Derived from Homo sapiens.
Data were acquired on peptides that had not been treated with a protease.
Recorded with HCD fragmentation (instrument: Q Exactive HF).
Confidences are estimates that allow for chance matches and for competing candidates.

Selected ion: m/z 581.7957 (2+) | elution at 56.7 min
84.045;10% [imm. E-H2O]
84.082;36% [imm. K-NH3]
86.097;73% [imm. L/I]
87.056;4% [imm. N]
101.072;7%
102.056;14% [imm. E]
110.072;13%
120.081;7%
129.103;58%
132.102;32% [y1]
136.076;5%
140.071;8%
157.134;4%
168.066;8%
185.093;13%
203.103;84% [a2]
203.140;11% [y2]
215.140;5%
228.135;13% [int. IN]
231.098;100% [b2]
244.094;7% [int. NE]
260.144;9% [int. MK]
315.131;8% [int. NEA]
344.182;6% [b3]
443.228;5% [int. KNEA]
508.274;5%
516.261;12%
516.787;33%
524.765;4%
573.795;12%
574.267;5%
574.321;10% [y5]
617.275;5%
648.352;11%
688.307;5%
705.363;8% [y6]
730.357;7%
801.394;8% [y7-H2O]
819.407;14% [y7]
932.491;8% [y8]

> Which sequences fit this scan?
TEINMKNEAL (0.99)

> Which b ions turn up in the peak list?
b2 and b3.